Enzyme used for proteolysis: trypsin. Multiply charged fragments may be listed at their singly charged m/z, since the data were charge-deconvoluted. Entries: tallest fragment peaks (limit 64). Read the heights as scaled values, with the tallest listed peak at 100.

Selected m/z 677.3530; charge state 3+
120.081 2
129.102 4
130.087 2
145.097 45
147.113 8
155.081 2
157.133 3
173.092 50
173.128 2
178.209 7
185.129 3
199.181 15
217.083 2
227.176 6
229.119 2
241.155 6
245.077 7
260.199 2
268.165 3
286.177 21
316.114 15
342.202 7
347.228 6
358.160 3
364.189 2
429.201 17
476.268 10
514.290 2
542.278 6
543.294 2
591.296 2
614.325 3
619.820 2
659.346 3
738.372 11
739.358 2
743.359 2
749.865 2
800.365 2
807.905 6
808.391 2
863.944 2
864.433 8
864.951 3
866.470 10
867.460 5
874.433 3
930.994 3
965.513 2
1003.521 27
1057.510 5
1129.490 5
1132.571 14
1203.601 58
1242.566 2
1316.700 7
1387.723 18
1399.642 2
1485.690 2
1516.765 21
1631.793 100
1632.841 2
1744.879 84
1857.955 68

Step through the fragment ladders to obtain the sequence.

The precursor sits at m/z 677.3530 with charge 3+, so the neutral mass is 2029.037 Da.

Starting from water plus a proton (19.018), the y series reads from the C-terminus:
y1 147.113: +128.095 = K
y2 260.199: +113.086 = L/I
y3 347.228: +87.029 = S
y4 476.268: +129.040 = E
y5 591.296: +115.028 = D
y6 738.372: +147.076 = F
y7 866.470: +128.098 = K
y8 1003.521: +137.051 = H
y9 1132.571: +129.050 = E
y10 1203.601: +71.030 = A
y11 1316.700: +113.099 = L/I
y12 1387.723: +71.023 = A
y13 1516.765: +129.042 = E
y14 1631.793: +115.028 = D
y15 1744.879: +113.086 = L/I
y16 1857.955: +113.076 = L/I
What remains between the final y ion and the whole peptide (MH+)? 172.09 = a gap that could be A + T

From the N-terminus, the b series, with one proton (1.007) as its origin:
b2 173.092: +172.085 = a gap that could be A + T
b3 286.177: +113.085 = L/I
b5 514.290: +228.113 = a gap that could be D + L/I, or E + V, or M + P

What the steps support is {172.085}LLDEALAEHKFDESLK; they leave the rest open. L stands for leucine or isoleucine, which have the same mass.

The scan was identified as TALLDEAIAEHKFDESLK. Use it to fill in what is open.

TA accounts for the 172.085 gap (calc. 172.085).
Calculated mass 2029.037 Da; observed 2029.037 Da.

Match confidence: almost certain
Explained peaks: 120.081 [immonium F], 129.102 [y1-H2O], 130.087 [y1-NH3], 145.097 [a2], 147.113 [y1], 155.081 [b2-H2O], 157.133 [internal AL-CO], 173.092 [b2], 185.129 [internal AL], 199.181 [internal LL-CO], 217.083 [internal ES], 227.176 [internal LL], 229.119 [internal LD], 245.077 [internal DE], 260.199 [y2], 268.165 [b3-H2O], 286.177 [b3], 316.114 [internal DEA], 342.202 [internal LLD], 347.228 [y3], 358.160 [internal LDE], 429.201 [internal LDEA], 476.268 [y4], 514.290 [b5], 591.296 [y5], 738.372 [y6], 863.944 [y15-H2O^2], 864.433 [y15-NH3^2], 866.470 [y7], 1003.521 [y8], 1132.571 [y9], 1203.601 [y10], 1316.700 [y11], 1387.723 [y12], 1516.765 [y13], 1631.793 [y14], 1744.879 [y15], 1857.955 [y16]